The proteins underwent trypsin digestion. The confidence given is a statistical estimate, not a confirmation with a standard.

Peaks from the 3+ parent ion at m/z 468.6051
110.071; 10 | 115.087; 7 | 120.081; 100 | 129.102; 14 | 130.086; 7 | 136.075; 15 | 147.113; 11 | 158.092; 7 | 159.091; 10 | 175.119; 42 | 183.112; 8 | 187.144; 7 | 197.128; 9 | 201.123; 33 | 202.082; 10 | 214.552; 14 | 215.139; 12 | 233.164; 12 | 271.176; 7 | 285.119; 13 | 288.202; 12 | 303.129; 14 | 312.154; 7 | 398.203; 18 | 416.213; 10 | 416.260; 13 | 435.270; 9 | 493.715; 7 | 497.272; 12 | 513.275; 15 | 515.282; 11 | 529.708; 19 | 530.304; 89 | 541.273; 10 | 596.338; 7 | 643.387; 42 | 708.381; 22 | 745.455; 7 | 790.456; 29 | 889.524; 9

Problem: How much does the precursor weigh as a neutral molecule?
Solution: 1402.793 Da; that is (m/z − 1.00728) times 3.

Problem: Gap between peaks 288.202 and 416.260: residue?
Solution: A difference of 128.058 is observed; it matches glutamine (Q), residue mass 128.059.

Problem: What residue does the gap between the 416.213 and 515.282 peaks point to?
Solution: The gap comes to 99.069. The residue that fits is valine (V), residue mass 99.068.

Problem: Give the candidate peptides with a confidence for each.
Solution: SNTIVVFINQIR (prob. 99%)

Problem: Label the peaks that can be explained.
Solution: imm(F) = 120.081, y(1)-NH3 = 158.092, y(1) = 175.119, int(TI-CO) = 187.144, int(TI-H2O) = 197.128, b(2) = 202.082, int(TI) = 215.139, y(2)-NH3 = 271.176, b(3)-H2O = 285.119, y(2) = 288.202, b(3) = 303.129, b(4)-H2O = 398.203, b(4) = 416.213, y(3) = 416.260, b(5)-H2O = 497.272, y(4)-NH3 = 513.275, b(5) = 515.282, y(4) = 530.304, b(6)-H2O = 596.338, y(5) = 643.387, y(6) = 790.456, y(7) = 889.524

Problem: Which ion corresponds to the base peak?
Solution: The peak at m/z 120.081 is imm(F): the immonium ion of phenylalanine.

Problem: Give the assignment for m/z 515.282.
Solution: m/z 515.282 = b(5); the first 5 residues (SNTIV), charge 1+.

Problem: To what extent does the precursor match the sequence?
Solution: The error is +0.2 ppm relative to the theoretical m/z of 468.6050.